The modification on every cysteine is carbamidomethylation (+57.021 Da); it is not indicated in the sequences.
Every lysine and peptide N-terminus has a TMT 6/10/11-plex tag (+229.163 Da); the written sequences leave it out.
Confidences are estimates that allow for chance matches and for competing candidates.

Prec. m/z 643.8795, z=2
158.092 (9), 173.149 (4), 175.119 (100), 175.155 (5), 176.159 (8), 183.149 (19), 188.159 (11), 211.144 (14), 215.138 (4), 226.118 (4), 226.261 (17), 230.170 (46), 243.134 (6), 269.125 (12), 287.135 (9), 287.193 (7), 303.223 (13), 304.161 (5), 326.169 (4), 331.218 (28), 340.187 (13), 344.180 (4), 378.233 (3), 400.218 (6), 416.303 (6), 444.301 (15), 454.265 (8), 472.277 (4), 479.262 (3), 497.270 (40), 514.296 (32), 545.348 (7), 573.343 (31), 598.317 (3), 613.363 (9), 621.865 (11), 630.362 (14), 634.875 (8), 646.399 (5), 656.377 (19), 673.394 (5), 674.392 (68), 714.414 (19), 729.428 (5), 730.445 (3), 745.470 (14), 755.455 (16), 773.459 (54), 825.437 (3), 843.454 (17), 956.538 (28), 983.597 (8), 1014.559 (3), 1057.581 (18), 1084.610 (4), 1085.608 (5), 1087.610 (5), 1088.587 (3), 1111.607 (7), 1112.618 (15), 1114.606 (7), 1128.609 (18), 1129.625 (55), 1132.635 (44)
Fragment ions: 158.092 (y1-NH3); 175.119 (y1); 183.149 (int. PL-CO); 211.144 (int. PL); 215.138 (int. LE-CO); 230.170 (cleaved tag); 243.134 (int. LE); 287.135 (y2-NH3); 303.223 (a1); 304.161 (y2); 326.169 (int. LET-H2O); 331.218 (b1); 340.187 (int. PLE); 344.180 (int. LET); 400.218 (y3-NH3); 416.303 (a2); 444.301 (b2); 497.270 (y4-NH3); 514.296 (y4); 545.348 (a3); 573.343 (b3); 613.363 (y5); 634.875 (precursor-H2O^2+); 646.399 (a4); 656.377 (b4-H2O); 674.392 (b4); 714.414 (y6); 755.455 (b5-H2O); 773.459 (b5); 825.437 (y7-H2O); 843.454 (y7); 956.538 (y8); 983.597 (b7)
Possible sequences:
#1 TLETVPLER (0.99)
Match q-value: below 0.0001
Protein's organism: Homo sapiens

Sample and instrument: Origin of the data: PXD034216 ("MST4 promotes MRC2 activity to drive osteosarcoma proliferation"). organism=Homo sapiens. Sample details: strain: SaOS-2; material: osteosarcoma cells; tmt mix: MST4 overexpression and empty vector control, three replicates each. Cleaved with trypsin. The instrument was Orbitrap Fusion, and the fragmentation method was HCD.